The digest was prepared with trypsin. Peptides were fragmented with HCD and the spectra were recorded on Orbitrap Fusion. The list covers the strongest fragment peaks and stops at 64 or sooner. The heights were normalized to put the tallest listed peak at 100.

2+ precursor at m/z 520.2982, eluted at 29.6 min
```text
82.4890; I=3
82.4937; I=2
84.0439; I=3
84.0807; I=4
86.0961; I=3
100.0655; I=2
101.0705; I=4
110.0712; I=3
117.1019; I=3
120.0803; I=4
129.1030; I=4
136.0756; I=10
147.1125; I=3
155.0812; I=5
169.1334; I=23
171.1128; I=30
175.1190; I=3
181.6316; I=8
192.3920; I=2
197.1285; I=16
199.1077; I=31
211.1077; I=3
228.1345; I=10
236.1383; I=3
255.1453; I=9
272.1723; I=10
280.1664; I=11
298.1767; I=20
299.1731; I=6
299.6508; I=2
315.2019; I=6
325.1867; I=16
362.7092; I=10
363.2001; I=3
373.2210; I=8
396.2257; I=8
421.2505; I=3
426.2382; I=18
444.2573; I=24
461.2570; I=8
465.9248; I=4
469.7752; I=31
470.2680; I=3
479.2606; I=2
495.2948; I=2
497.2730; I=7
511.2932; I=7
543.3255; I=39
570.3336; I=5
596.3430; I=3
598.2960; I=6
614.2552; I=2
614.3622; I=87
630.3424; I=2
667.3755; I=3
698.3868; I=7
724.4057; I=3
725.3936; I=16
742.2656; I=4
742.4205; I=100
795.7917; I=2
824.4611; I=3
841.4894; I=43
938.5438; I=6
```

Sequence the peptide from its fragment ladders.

For the precursor at m/z 520.2982 in charge state 2+, the neutral mass is 1038.582 Da.

y series, read from the C-terminus, starting from water plus a proton (19.018):
y1 175.1190: +156.1012 = R
y2 272.1723: +97.0533 = P
y3 373.2210: +101.0487 = T
y4 444.2573: +71.0363 = A
y5 543.3255: +99.0682 = V
y6 614.3622: +71.0367 = A
y7 742.4205: +128.0583 = Q
y8 841.4894: +99.0689 = V
y9 938.5438: +97.0544 = P
End of the y ladder to MH+: 101.05 = T

b ions, from the N-terminus, starting at a proton (1.007):
b2 199.1077: +198.1004 = a gap that may be P + T (this step gives no order)
b3 298.1767: +99.0690 = V
b4 426.2382: +128.0615 = Q
b5 497.2730: +71.0348 = A
b6 596.3430: +99.0700 = V
b7 667.3755: +71.0325 = A
MH+ - H2O - last b ion: 354.20 = a stretch that the mass alone does not identify

Answer: the peptide is TPVQAVATPR, with calculated mass 1038.582 Da.

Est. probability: 0.99
Matched peaks: imm Q-17 = 84.0439, imm Q = 101.0705, int. PV-28 = 169.1334, a2 = 171.1128, y1 = 175.1190, int. PV = 197.1285, b2 = 199.1077, int. VQ = 228.1345, y2-17 = 255.1453, y2 = 272.1723, b3-18 = 280.1664, b3 = 298.1767, y6-17(2+) = 299.1731, int. PVQ = 325.1867, y7-18(2+) = 362.7092, y7-17(2+) = 363.2001, y3 = 373.2210, int. PVQA = 396.2257, y8(2+) = 421.2505, b4 = 426.2382, y4 = 444.2573, y9-17(2+) = 461.2570, y9(2+) = 469.7752, b5-18 = 479.2606, int. PVQAV = 495.2948, b5 = 497.2730, precursor-18(2+) = 511.2932, y5 = 543.3255, b6 = 596.3430, y6 = 614.3622, b7 = 667.3755, y7-18 = 724.4057, y7-17 = 725.3936, y7 = 742.4205, y8-17 = 824.4611, y8 = 841.4894, y9 = 938.5438